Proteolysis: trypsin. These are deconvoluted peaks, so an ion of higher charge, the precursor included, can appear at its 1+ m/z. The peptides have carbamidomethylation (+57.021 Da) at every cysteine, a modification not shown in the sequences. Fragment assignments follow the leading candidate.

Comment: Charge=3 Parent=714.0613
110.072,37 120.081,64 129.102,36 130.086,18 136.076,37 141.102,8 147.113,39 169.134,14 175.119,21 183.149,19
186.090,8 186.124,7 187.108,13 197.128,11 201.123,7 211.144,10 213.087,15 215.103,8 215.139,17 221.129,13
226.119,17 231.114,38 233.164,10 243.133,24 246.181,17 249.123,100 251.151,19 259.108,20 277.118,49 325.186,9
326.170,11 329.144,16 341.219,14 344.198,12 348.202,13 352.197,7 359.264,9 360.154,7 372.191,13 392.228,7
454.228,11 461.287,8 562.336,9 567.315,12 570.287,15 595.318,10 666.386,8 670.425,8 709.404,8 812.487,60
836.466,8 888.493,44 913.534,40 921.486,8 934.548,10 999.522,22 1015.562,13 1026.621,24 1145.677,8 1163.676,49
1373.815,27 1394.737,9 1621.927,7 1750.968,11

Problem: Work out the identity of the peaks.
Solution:
mz,ion
249.123,a2
120.081,immonium F
812.487,y8
277.118,b2
1163.676,y11
913.534,y9
147.113,y1
110.072,immonium H
129.102,y1-18
1373.815,y13
243.133,internal IE
1026.621,y10
259.108,b2-18
183.149,internal PI-28
251.151,internal IH
130.086,y1-17
246.181,y2
215.139,internal LT
348.202,internal PIH
372.191,b3-18
567.315,internal PGVAEL
454.228,internal PGVAE
197.128,internal LT-18
1750.968,y16
211.144,internal PI
562.336,internal PIHLT
325.186,internal PGVA
359.264,y3
461.287,internal PIHL
1145.677,y11-18
352.197,internal HLT
1621.927,y15

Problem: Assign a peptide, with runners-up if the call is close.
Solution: EFIETFPIHLTPGVAELVK
Conf.: secure

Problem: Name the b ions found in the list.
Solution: b2.